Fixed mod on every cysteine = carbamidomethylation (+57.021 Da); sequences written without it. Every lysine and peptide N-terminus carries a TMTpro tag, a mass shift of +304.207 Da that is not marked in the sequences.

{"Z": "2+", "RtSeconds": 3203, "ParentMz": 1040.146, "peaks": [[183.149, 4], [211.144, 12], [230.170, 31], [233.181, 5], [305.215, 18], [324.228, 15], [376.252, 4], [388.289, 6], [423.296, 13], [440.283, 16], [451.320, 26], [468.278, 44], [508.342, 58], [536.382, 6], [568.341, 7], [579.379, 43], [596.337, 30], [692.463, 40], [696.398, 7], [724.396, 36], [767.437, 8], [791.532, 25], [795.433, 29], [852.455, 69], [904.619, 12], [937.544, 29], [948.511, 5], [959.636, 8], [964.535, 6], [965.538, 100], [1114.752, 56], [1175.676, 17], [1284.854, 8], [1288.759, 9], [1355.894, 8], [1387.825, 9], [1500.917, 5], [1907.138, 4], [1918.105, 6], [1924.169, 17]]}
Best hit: YQQAGLPLIVLAGK
How sure: 99%
Mods: only the fixed ones | Backbone bonds with an ion: 12 of 13 | Taxon: Homo sapiens | Neutral mass: 2078.277 Da
Peak labels: 451.320 -> y1 +K, 508.342 -> y2 +G, 579.379 -> y3 +A, 692.463 -> y4 +L, 791.532 -> y5 +V, 904.619 -> y6 +I, 1114.752 -> y8 +PL, 1284.854 -> y10 +GL, 1355.894 -> y11 +A, 468.278 -> b1 +Y, 596.337 -> b2 +Q, 724.396 -> b3 +Q, 795.433 -> b4 +A, 852.455 -> b5 +G, 965.538 -> b6 +L, 1175.676 -> b8 +PL, 1288.759 -> b9 +I, 1387.825 -> b10 +V, 1500.917 -> b11 +L, 948.511 -> b6-17, 440.283 -> a1, 568.341 -> a2, 696.398 -> a3, 767.437 -> a4, 937.544 -> a6, 183.149 -> internal LP-28, 211.144 -> internal LP, 324.228 -> internal LPL, 423.296 -> internal PLIV, 536.382 -> internal PLIVL, 305.215 -> whole tag

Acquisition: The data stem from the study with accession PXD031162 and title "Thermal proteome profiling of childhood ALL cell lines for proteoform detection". Sample: Homo sapiens. The proteins were cleaved with trypsin. Tandem mass spectra were obtained on Q Exactive HF by means of HCD fragmentation.